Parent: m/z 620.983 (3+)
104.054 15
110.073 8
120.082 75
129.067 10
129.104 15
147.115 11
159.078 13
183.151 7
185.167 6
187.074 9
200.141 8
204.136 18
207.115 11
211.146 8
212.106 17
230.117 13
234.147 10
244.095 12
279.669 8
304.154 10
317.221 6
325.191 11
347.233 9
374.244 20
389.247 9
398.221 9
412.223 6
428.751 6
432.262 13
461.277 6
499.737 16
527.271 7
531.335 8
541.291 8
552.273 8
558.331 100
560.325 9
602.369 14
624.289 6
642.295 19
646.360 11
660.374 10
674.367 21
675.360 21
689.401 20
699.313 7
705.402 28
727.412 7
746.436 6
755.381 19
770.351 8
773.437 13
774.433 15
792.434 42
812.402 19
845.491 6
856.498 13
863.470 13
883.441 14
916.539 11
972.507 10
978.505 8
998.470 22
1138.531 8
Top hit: LFHEDIGADASFPNLSK (99%)
PTMs: none; Elemental formula: C84H125N21O27; Monoisotopic mass: 1859.9054 Da; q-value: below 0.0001; Source protein: Isoleucine--tRNA ligase (ileS, A0AB35FYW9); Position in protein: 895-911
Identified fragments:
* 110.073 = immonium H
* 120.082 = immonium F
* 129.067 = int(GA)
* 129.104 = y1-H2O
* 147.115 = y1
* 159.078 = int(AS)
* 187.074 = int(AD)
* 212.106 = int(PN)
* 234.147 = y2
* 244.095 = int(GAD)
* 279.669 = y5++
* 325.191 = int(PNL)
* 347.233 = y3
* 398.221 = b3
* 412.223 = int(PNLS)
* 461.277 = y4
* 499.737 = b9++
* 527.271 = b4
* 558.331 = y5
* 624.289 = b5-H2O
* 642.295 = b5
* 705.402 = y6
* 755.381 = b6
* 792.434 = y7
* 812.402 = b7
* 863.470 = y8
* 883.441 = b8
* 978.505 = y9
* 998.470 = b9
* 1138.531 = b11-H2O

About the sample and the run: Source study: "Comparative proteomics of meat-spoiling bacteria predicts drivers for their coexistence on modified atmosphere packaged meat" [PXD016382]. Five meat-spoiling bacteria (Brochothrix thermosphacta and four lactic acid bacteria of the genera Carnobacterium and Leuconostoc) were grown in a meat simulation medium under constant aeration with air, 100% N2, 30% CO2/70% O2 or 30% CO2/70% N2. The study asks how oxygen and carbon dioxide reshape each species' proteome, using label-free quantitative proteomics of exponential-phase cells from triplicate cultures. Experimental condition: material: bacterial cells; medium: meat simulation medium; time: exponential growth phase. Digestion enzyme: trypsin. The peptide ions were fragmented by HCD; the mass spectrometer was Q Exactive HF-X.